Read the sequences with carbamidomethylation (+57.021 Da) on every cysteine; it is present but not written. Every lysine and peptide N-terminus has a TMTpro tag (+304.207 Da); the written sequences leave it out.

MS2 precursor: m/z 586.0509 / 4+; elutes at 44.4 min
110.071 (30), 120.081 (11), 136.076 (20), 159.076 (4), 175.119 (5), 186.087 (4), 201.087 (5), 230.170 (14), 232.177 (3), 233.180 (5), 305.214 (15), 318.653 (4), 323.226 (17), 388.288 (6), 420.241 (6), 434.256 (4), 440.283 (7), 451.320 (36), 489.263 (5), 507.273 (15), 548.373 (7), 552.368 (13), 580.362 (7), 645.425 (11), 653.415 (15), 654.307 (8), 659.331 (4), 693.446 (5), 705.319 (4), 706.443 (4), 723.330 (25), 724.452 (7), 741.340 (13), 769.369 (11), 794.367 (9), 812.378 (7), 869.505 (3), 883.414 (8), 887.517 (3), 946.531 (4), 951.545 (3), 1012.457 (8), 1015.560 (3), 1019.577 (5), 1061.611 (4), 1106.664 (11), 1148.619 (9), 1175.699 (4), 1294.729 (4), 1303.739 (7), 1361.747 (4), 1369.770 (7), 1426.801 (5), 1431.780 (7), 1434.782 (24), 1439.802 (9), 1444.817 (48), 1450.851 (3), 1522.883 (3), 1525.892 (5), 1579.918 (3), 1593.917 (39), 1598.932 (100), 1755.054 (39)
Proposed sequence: DSM[+15.9949]SAAEVGTGQYATTK
Chance of being right: 99%
PTMs: oxidation on M3; Formula: C86[13C]14H163N21[15N]4O36S; Monoisotopic mass: 2340.1764 Da; Precursor mass error: -0.8 ppm; Explained intensity: 30%; Bonds covered: 12 of 16; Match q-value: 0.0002
Fragment assignments:
451.320 → y1 +K
552.368 → y2 +T
653.415 → y3 +T
724.452 → y4 +A
887.517 → y5 +Y
420.241 → b1 +D
507.273 → b2 +S
654.307 → b3 +M[+15.9949]
741.340 → b4 +S
812.378 → b5 +A
883.414 → b6 +A
1012.457 → b7 +E
706.443 → y4-H2O
869.505 → y5-H2O
489.263 → b2-H2O
723.330 → b4-H2O
794.367 → b5-H2O
136.076 → Y immonium
305.214 → intact tag

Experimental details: Sample origin: Rattus norvegicus. The sample: material: hippocampus; time: young adult (8 weeks old at start); tmt mix: ethanol gavage and water gavage rats; fraction: 17. Cleavage enzyme: trypsin. Tandem mass spectra were obtained on Q Exactive HF.